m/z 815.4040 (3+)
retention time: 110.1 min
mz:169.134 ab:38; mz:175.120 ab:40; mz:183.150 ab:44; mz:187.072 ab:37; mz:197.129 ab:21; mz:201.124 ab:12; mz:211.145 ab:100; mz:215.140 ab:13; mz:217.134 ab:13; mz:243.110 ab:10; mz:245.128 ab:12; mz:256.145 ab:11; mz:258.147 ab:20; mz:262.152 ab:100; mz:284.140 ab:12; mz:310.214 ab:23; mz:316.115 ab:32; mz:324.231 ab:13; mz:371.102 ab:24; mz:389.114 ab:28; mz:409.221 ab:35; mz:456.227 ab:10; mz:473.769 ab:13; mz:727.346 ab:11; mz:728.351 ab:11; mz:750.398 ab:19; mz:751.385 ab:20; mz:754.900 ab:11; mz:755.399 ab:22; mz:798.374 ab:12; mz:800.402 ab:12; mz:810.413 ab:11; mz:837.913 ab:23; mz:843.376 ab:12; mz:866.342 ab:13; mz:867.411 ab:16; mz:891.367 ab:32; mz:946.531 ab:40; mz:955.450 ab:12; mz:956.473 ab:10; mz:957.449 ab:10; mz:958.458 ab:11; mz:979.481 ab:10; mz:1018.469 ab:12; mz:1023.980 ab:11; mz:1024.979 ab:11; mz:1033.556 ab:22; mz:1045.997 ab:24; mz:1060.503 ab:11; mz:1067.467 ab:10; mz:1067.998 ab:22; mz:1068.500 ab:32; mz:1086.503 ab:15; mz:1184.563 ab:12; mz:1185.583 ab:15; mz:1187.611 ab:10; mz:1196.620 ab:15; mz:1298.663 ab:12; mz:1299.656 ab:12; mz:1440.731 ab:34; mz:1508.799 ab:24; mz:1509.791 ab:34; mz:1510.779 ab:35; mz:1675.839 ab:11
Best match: C[+39.9949]SSAFQNLLPFYSPVVEDFIK
Assignment confidence: very weak, 35%
Also possible: something else (moderate, 65%)
Peaks accounted for: 946.531 (y8) | 1440.731 (y12) | 891.367 (b8) | 389.114 (b4) | 371.102 (b4-H2O) | 1033.556 (y9) | 750.398 (y6) | 1196.620 (y10) | 473.769 (y8++)

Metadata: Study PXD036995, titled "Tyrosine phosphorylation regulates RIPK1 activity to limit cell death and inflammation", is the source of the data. Taxonomy: Homo sapiens. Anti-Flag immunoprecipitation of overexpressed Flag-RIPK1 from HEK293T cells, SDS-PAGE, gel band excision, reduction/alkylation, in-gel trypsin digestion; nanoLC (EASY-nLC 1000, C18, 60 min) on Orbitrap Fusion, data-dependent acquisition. Conditions of this sample: strain: HEK293T; material: cells; genotype: overexpression of Flag-tagged human RIPK1; treatment: anti-Flag pull-down of Flag-RIPK1; extract: anti-Flag immunoprecipitate, in-gel tryptic digest. Proteolytic enzyme: trypsin. These are HCD spectra acquired on Orbitrap Fusion.